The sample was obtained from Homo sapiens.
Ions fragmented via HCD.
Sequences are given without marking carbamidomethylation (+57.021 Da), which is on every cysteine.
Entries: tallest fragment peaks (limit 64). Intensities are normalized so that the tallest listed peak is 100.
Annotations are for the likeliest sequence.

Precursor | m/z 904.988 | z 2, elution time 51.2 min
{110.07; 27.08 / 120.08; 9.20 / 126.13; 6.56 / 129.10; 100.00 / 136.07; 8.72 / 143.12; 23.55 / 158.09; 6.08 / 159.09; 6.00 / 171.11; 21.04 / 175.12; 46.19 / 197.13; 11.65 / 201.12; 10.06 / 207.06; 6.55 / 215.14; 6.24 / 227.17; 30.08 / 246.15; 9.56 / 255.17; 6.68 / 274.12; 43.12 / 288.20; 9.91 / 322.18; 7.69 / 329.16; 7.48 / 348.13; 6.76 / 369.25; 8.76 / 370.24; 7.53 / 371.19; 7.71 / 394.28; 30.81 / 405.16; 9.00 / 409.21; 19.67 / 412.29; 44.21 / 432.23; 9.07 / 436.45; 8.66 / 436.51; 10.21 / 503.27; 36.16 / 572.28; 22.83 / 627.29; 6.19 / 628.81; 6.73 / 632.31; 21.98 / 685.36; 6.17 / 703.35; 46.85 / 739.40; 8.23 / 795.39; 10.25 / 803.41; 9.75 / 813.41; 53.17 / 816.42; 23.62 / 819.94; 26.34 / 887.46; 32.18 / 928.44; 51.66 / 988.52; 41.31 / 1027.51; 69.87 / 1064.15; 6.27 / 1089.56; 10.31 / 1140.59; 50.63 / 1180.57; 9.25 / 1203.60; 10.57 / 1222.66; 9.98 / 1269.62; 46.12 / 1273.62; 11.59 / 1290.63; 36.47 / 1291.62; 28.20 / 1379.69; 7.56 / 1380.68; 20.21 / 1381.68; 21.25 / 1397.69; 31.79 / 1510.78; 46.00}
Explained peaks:
mz,ion
175.12,y_1+ +R
322.18,y_2+ +F
409.21,y_3+ +S
572.28,y_4+ +Y
685.36,y_5+ +L
813.41,y_6+ +Q
928.44,y_7+ +D
1027.51,y_8+ +V
1140.59,y_9+ +L
1269.62,y_10+ +E
1397.69,y_11+ +Q
1510.78,y_12+ +L
819.94,y_13++ +K
158.09,y_1-NH3+
795.39,y_6-H2O+
1379.69,y_11-H2O+
1380.68,y_11-NH3+
120.08,Imm-F
136.07,Imm-Y
1381.68,y_11-NH3+ iso1
Assignment: (+42.01)-QKLQELVDQLYSFR
Estimated confidence: 0.90
Modified residues: acetylation on the N-terminus
Calculated monoisotopic mass: 1807.9468 Da
Intensity explained: 41%
Cleavages seen: 13 of 13
Protein's organism: Homo sapiens
Stretches of unproven order: none